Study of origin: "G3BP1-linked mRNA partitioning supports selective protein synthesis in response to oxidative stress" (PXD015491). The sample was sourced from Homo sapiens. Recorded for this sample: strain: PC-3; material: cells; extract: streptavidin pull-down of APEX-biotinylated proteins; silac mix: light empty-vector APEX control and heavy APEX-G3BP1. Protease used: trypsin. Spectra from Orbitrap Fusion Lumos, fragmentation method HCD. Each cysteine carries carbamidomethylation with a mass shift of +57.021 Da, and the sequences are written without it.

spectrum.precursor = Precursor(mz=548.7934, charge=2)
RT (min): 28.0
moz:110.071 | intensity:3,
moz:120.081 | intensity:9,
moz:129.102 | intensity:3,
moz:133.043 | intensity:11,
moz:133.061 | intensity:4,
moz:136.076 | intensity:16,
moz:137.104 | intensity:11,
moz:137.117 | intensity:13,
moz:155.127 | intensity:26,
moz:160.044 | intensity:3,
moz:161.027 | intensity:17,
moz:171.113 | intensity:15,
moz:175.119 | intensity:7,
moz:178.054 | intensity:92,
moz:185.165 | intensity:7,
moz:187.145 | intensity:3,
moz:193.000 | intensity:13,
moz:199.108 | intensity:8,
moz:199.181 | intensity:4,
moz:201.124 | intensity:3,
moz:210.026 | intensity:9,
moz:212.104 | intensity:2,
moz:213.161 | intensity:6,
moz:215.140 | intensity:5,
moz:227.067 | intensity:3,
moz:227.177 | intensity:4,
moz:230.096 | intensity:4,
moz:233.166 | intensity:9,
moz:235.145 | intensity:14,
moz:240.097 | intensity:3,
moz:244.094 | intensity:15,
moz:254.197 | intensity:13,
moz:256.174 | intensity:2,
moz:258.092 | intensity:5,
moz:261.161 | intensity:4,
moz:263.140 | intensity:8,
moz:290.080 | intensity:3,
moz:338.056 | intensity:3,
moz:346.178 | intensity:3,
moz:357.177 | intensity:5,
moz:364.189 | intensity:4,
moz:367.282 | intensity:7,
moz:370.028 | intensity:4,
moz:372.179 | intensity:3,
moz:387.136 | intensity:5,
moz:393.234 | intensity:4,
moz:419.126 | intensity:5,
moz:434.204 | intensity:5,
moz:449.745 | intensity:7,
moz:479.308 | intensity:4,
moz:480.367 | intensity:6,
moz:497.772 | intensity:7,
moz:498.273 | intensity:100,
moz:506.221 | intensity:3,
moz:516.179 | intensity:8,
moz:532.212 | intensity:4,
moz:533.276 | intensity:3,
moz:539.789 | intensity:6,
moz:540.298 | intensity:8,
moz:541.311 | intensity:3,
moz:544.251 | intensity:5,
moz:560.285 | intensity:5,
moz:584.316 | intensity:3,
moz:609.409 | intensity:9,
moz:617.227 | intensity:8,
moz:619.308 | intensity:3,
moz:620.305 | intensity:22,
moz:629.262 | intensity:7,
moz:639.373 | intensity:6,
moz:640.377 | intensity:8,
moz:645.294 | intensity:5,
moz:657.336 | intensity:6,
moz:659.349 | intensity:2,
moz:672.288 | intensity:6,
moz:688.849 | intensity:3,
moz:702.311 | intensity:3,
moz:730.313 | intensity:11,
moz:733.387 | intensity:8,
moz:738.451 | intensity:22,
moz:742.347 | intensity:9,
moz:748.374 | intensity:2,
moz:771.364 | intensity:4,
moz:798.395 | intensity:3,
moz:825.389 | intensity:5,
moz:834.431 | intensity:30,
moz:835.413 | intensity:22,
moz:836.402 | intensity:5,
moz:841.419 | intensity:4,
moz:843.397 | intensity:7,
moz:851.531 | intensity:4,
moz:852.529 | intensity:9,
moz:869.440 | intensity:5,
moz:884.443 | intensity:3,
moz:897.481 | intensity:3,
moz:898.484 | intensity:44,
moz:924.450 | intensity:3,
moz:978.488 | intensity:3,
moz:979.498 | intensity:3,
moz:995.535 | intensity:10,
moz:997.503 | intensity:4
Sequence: TPCEEILVK[Label:13C(6)15N(2)]
Est. probability: 99%
Calculated mass: 1095.5725 Da
Precursor error: -0.3 ppm
Intensity explained: 41%
Bonds covered: 8 of 8
From protein: Filamin-A (FLNA, P21333)
Residues: 2599-2607
Organism: Homo sapiens
Neutral mass: 1095.572 Da
Annotated peaks:
| m/z | ion |
|---|---|
| 133.043 | immonium C(cam) |
| 137.117 | y1-H2O |
| 155.127 | y1 |
| 171.113 | a2 |
| 199.108 | b2 |
| 254.197 | y2 |
| 367.282 | y3 |
| 372.179 | internal EEI |
| 387.136 | internal PCE |
| 419.126 | internal CEE |
| 449.745 | y7++ |
| 480.367 | y4 |
| 498.273 | y8++ |
| 516.179 | internal PCEE |
| 532.212 | internal CEEI |
| 539.789 | precursor-H2O++ |
| 609.409 | y5 |
| 617.227 | b5 |
| 629.262 | internal PCEEI |
| 730.313 | b6 |
| 738.451 | y6 |
| 742.347 | internal PCEEIL |
| 825.389 | b7-H2O |
| 843.397 | b7 |
| 898.484 | y7 |
| 924.450 | b8-H2O |
| 995.535 | y8 |